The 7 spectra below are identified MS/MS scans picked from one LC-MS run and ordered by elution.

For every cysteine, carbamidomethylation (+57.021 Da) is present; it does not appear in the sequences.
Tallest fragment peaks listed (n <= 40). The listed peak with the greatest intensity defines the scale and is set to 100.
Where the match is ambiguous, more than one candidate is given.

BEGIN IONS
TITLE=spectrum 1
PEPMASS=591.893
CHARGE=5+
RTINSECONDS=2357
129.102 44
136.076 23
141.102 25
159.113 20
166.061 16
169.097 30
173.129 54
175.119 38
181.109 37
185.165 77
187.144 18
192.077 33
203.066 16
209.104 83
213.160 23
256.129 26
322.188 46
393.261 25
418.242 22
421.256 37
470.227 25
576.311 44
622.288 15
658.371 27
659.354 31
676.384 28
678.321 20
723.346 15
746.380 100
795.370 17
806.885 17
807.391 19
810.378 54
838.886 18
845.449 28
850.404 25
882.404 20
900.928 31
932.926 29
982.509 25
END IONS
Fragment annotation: 175.119 -> y1 +R; 418.242 -> y4 +TAA; 576.311 -> y6 +GT; 723.346 -> y7 +M(ox); 810.378 -> y8 +S; 795.370 -> y15++; 838.886 -> y16++ +S; 882.404 -> y17++ +S; 932.926 -> y18++ +T; 622.288 -> y18+++; 213.160 -> b2 +VL; 421.256 -> b4 +AH; 676.384 -> b7 +PAS; 746.380 -> y8-CH4SO; 845.449 -> y9-CH4SO; 982.509 -> y10-CH4SO; 806.885 -> y16-CH4SO++; 850.404 -> y17-CH4SO++; 900.928 -> y18-CH4SO++; 658.371 -> b7-H2O; 185.165 -> a2; 393.261 -> a4; 256.129 -> internal PAS; 322.188 -> internal LAH; 470.227 -> internal PASVD; 807.391 -> y16-CH4SO++ isotope
Hits:
#1 VLAHPASVDSITSSGNKEDHVSM(ox)GTTAAR selected as M+1 0.90

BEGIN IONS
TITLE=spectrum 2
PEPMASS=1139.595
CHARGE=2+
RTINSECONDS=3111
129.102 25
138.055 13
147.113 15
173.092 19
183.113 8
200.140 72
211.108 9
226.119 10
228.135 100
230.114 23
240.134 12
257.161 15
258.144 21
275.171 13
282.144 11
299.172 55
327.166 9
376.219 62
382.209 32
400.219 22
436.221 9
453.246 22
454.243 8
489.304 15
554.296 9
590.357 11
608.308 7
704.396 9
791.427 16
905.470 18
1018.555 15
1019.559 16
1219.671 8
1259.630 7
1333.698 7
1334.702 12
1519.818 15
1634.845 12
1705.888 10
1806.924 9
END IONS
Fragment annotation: 147.113 -> y1 +K; 275.171 -> y2 +Q; 376.219 -> y3 +T; 489.304 -> y4 +I; 590.357 -> y5 +T; 704.396 -> y6 +N; 791.427 -> y7 +S; 905.470 -> y8 +N; 1018.555 -> y9 +L; 1333.698 -> y12 +DTV; 228.135 -> b2 +NL; 299.172 -> b3 +A; 400.219 -> b4 +T; 129.102 -> y1-H2O; 257.161 -> y2-H2O; 258.144 -> y2-NH3; 211.108 -> b2-NH3; 282.144 -> b3-NH3; 382.209 -> b4-H2O; 453.246 -> b5-H2O; 554.296 -> b6-H2O; 200.140 -> a2; 173.092 -> internal AT; 230.114 -> internal TQ; 1019.559 -> y9 isotope; 1334.702 -> y12 isotope
Hits:
#1 NLATATADGKDTVLNSNTITQK selected as M+2 0.95

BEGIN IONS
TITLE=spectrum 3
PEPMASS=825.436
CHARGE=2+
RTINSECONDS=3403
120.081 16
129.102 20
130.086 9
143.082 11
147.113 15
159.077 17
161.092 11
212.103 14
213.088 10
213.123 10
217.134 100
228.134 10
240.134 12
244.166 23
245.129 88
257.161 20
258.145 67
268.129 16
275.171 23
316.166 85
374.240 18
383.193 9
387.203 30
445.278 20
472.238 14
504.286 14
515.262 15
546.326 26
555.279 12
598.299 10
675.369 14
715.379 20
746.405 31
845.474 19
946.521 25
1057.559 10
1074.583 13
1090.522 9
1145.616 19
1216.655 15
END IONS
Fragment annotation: 147.113 -> y1 +K; 275.171 -> y2 +Q; 374.240 -> y3 +V; 445.278 -> y4 +A; 546.326 -> y5 +T; 675.369 -> y6 +E; 746.405 -> y7 +A; 845.474 -> y8 +V; 946.521 -> y9 +T; 1074.583 -> y10 +Q; 1145.616 -> y11 +A; 1216.655 -> y12 +A; 129.102 -> y1-H2O; 130.086 -> y1-NH3; 257.161 -> y2-H2O; 1057.559 -> y10-NH3; 268.129 -> b3-H2O; 161.092 -> a2; 258.145 -> a3; 143.082 -> internal AA; 217.134 -> internal PF-CO; 228.134 -> internal VQ; 245.129 -> internal PF; 316.166 -> internal PFA; 387.203 -> internal PFAA; 515.262 -> internal PFAAQ; 120.081 -> imm(F)
Hits:
#1 STPFAAQTVAETAVQK selected as M+1 0.99

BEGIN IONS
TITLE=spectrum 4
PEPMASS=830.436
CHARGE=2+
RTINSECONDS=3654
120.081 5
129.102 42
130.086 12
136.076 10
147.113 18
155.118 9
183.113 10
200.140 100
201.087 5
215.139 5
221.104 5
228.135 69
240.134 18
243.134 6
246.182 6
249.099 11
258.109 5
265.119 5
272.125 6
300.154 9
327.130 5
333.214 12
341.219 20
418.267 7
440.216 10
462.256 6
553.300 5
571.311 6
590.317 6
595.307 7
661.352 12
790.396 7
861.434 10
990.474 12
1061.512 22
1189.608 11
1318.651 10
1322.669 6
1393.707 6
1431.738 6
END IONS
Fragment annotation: 147.113 -> y1 +K; 246.182 -> y2 +V; 333.214 -> y3 +S; 462.256 -> y4 +E; 590.317 -> y5 +Q; 661.352 -> y6 +A; 790.396 -> y7 +E; 861.434 -> y8 +A; 990.474 -> y9 +E; 1061.512 -> y10 +A; 1189.608 -> y11 +K; 595.307 -> y11++; 1318.651 -> y12 +E; 1431.738 -> y13 +I; 228.135 -> b2 +NI; 341.219 -> b3 +I; 129.102 -> y1-H2O; 130.086 -> y1-NH3; 200.140 -> a2; 201.087 -> internal AE; 215.139 -> internal IE-CO; 243.134 -> internal IE; 258.109 -> internal QE; 272.125 -> internal AEA
Hits:
#1 NIIEKAEAEAQESVK selected as M+1 0.99

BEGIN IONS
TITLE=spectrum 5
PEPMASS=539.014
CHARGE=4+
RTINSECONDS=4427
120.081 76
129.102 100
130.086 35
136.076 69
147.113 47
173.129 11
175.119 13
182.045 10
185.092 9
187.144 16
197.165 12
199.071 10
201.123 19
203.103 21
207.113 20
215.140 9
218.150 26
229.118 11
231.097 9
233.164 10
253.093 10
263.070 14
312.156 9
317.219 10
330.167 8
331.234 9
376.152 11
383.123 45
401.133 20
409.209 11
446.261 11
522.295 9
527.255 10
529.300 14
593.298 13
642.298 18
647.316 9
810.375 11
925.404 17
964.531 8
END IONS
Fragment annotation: 147.113 -> y1 +K; 218.150 -> y2 +A; 331.234 -> y3 +I; 446.261 -> y4 +D; 593.298 -> y5 +M(ox); 231.097 -> b2 +TE; 642.298 -> b10++; 129.102 -> y1-H2O; 130.086 -> y1-NH3; 201.123 -> y2-NH3; 529.300 -> y5-CH4SO; 203.103 -> a2; 229.118 -> internal LD; 263.070 -> internal M(ox)D; 376.152 -> internal LM(ox)D; 120.081 -> imm(F); 136.076 -> imm(Y)
Hits:
#1 TEKDYFDRLDYLM(ox)DIAK selected as M+1 0.90

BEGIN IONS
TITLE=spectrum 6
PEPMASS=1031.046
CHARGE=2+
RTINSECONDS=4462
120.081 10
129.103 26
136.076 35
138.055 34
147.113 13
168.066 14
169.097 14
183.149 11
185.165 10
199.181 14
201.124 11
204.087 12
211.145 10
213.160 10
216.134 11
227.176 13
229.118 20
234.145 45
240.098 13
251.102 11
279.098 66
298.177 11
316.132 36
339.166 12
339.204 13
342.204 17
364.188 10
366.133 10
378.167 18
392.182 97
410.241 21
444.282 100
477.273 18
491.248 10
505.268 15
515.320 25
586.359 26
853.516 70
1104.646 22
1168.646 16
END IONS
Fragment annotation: 147.113 -> y1 +K; 234.145 -> y2 +S; 444.282 -> y4 +PI; 515.320 -> y5 +A; 586.359 -> y6 +A; 853.516 -> y9 +PGI; 1168.646 -> y12 +PAM(ox); 279.098 -> b2 +YD; 392.182 -> b3 +L; 505.268 -> b4 +I; 129.103 -> y1-H2O; 216.134 -> y2-H2O; 1104.646 -> y12-CH4SO; 251.102 -> a2; 364.188 -> a3; 477.273 -> a4; 169.097 -> internal PA; 183.149 -> internal PI-CO; 185.165 -> internal IV-CO; 199.181 -> internal LI-CO; 201.124 -> internal IS; 211.145 -> internal PI; 213.160 -> internal IV; 227.176 -> internal LI; 229.118 -> internal DL; 298.177 -> internal PIS; 316.132 -> internal PAM(ox); 339.204 -> internal PGIA; 342.204 -> internal DLI; 410.241 -> internal PGIAA; 136.076 -> imm(Y)
Hits:
#1 YDLIVSSNPAM(ox)PGIAAPISK selected as M+1 0.98

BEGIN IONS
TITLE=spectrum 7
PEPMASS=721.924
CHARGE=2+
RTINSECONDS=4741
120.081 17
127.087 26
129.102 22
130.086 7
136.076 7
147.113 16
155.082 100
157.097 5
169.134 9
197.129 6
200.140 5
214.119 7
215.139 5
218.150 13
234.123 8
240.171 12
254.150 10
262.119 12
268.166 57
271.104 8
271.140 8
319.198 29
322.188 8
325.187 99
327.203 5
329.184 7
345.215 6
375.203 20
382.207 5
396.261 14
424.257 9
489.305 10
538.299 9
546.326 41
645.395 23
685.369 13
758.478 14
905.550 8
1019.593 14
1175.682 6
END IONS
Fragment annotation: 147.113 -> y1 +K; 218.150 -> y2 +A; 319.198 -> y3 +T; 489.305 -> y5 +GI; 546.326 -> y6 +G; 645.395 -> y7 +V; 758.478 -> y8 +L; 905.550 -> y9 +F; 1019.593 -> y10 +N; 1175.682 -> y12 +GV; 155.082 -> b2 +(+26)-AG; 268.166 -> b3 +L; 325.187 -> b4 +G; 424.257 -> b5 +V; 538.299 -> b6 +N; 685.369 -> b7 +F; 129.102 -> y1-H2O; 130.086 -> y1-NH3; 200.140 -> y2-H2O; 127.087 -> a2; 240.171 -> a3; 396.261 -> a5; 157.097 -> internal GV; 197.129 -> internal IT-H2O; 214.119 -> internal VN; 215.139 -> internal IT; 234.123 -> internal NF-CO; 262.119 -> internal NF; 271.140 -> internal GVN; 327.203 -> internal GLGV; 329.184 -> internal GGIT; 375.203 -> internal NFL; 120.081 -> imm(F)
Hits:
#1 (+26)-AGLGVNFLVGGITAK 0.90

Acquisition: Species of origin: Treponema denticola ATCC 35405. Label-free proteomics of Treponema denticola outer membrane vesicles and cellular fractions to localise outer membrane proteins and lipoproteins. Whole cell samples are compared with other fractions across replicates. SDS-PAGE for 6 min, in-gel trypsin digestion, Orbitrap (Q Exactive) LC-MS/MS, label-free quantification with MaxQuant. Sample conditions: strain: ATCC 35405. The protein sample was treated with trypsin for digestion. Fragment spectra were generated by HCD and measured on Q Exactive.